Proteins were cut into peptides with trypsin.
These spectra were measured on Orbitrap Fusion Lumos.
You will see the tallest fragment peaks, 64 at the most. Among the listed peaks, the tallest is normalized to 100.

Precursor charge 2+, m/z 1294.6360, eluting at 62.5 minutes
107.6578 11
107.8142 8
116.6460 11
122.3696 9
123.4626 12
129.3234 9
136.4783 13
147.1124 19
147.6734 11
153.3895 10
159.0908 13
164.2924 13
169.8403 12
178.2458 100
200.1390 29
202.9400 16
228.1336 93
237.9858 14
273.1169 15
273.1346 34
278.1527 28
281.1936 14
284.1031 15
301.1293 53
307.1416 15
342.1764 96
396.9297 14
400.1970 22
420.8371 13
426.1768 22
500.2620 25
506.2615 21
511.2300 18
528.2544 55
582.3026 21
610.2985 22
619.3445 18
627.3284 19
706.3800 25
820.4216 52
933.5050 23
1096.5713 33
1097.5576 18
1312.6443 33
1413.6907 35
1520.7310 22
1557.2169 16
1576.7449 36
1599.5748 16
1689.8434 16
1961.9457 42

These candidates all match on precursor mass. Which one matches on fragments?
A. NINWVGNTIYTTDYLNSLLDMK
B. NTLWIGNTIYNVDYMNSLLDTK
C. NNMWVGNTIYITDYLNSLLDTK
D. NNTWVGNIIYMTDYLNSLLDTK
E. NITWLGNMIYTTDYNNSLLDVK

A: NINWVGNTIYTTDYLNSLLDMK. Ion matches (b and y): 17 for A, 1 for B, 1 for C, 4 for D and 2 for E.

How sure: 0.99
Peak assignments: 147.1124 (y1); 278.1527 (y2); 506.2615 (y4); 619.3445 (y5); 706.3800 (y6); 820.4216 (y7); 933.5050 (y8); 1096.5713 (y9); 1312.6443 (y11); 1413.6907 (y12); 1576.7449 (y13); 1689.8434 (y14); 1961.9457 (y17); 228.1336 (b2); 342.1764 (b3); 528.2544 (b4); 627.3284 (b5); 511.2300 (b4-NH3); 610.2985 (b5-NH3); 200.1390 (a2); 500.2620 (a4); 273.1169 (internal-GNT); 273.1346 (internal-NW-CO); 301.1293 (internal-NW); 400.1970 (internal-NWV); 159.0908 (imm. W)